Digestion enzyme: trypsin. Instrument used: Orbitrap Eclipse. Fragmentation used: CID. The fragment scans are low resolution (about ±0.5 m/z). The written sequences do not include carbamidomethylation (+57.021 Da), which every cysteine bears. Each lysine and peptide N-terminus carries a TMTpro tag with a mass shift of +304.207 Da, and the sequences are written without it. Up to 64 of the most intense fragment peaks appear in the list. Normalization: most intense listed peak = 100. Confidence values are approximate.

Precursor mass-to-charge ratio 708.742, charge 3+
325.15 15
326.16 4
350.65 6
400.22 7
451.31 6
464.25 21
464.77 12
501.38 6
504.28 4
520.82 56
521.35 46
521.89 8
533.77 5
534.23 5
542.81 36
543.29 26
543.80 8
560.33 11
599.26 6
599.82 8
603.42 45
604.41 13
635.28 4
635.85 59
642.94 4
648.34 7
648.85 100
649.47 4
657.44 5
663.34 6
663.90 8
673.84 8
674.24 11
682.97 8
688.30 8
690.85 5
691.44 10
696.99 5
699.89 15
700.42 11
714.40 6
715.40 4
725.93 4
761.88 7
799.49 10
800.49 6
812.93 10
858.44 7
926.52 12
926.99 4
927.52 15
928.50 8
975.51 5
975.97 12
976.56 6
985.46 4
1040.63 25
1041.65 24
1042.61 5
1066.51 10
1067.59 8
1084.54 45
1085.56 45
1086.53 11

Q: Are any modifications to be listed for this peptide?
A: No modifications to list.

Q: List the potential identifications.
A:
1) AQVPVQLPDGTGGVQVVR (99%)

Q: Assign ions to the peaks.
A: [(501.38, "y4"), (657.44, "y6"), (714.40, "y7"), (1084.54, "y11"), (542.81, "y11++"), (599.82, "y12++"), (663.34, "y13++"), (504.28, "b2"), (603.42, "b3"), (700.42, "b4"), (799.49, "b5"), (927.52, "b6"), (464.25, "b6++"), (1040.63, "b7"), (520.82, "b7++"), (812.93, "b14++"), (926.52, "b16++"), (975.97, "b17++"), (1066.51, "y11-H2O"), (604.41, "b3 isotope"), (800.49, "b5 isotope"), (928.50, "b6 isotope"), (1067.59, "y11-H2O isotope")]